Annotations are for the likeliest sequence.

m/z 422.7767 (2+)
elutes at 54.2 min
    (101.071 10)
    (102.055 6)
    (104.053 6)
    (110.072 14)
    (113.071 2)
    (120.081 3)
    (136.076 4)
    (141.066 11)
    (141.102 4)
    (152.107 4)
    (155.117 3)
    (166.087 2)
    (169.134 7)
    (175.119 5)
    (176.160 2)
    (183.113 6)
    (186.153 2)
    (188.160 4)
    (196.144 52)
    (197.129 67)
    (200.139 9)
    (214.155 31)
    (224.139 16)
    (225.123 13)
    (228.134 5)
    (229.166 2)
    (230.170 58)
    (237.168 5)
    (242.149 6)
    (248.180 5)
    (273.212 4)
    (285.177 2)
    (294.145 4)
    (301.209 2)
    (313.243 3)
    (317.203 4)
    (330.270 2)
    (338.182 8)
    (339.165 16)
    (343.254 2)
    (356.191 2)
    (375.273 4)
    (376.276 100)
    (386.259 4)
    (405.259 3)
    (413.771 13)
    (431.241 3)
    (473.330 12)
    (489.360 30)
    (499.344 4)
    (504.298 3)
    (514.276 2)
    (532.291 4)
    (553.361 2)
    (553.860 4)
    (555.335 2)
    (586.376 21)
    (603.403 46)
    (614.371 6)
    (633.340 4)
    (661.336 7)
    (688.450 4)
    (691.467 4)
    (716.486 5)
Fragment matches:
- y1 +K[TMT6plex], 376.276
- y2 +L, 489.360
- y4 +GG, 603.403
- y5 +L, 716.486
- b3 +AGL, 242.149
- b5 +GG, 356.191
- y4-NH3, 586.376
- b3-H2O, 224.139
- b5-H2O, 338.182
- a2, 101.071
- a3, 214.155
- parent-H2O^2, 413.771
- GLG internal, 228.134
- intact tag, 230.170
What it could be:
1. AGLGGLK[TMT6plex] - 85%
Theoretical neutral mass: 843.5381 Da | Backbone bonds with an ion: 4 of 6 | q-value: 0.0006 | Protein match: Beta-1-syntrophin (SNTB1, A0A8C0MJ16) | Order not fixed by the main ion series: A1-G2

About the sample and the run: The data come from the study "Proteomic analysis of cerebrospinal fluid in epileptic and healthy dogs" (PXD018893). The sample was obtained from Canis lupus familiaris. Sample conditions: material: cerebrospinal fluid. Proteins were subjected to digestion with trypsin. Data were collected on Q Exactive Plus.